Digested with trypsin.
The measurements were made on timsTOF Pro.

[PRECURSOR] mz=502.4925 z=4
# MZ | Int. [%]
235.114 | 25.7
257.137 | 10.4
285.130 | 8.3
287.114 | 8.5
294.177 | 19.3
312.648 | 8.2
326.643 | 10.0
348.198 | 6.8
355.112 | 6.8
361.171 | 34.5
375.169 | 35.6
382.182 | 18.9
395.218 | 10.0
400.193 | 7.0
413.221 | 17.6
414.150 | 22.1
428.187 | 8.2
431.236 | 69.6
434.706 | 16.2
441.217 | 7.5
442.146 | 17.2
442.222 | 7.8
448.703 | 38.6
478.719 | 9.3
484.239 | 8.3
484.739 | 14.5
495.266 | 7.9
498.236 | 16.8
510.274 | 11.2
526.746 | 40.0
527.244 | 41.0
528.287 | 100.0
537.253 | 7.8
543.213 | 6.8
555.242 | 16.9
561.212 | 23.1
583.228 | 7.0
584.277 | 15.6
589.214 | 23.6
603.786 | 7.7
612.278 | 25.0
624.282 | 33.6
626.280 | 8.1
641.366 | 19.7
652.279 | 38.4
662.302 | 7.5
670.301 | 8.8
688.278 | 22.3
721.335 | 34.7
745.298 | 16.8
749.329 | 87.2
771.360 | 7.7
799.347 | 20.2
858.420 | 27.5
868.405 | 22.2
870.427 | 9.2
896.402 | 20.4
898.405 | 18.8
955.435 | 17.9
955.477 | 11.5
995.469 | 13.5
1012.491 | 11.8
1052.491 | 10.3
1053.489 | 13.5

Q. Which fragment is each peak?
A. y2 (294.177), y3 (431.236), y4 (528.287), y5 (641.366), y7 (858.420), y8 (955.477), y9 (1012.491), y17++ (955.435), b4 (395.218), b6 (612.278), b7 (749.329), b7++ (375.169), b8 (896.402), b8++ (448.703), b9 (995.469), b9++ (498.236), b10 (1052.491), b10++ (526.746), b12++ (603.786), y4-H2O (510.274), y16-NH3++ (898.405), b5-H2O (537.253), a6 (584.277), a7 (721.335), a8 (868.405), internal HF-CO (257.137), internal HF (285.130), internal LPH (348.198), internal C(+57.02)GH (355.112), internal PHF (382.182), internal GHFV (441.217), internal SC(+57.02)GH (442.146), internal LPHF (495.266), internal PISC(+57.02)GH (652.279), internal PGC(+57.02)LPH (662.302), b10++ 13C (527.244), b10 13C (1053.489)

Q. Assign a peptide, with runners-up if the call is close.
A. PPISC(+57.02)GHFVGPGC(+57.02)LPHFK
Probability correct: 0.99
Could also be: n/a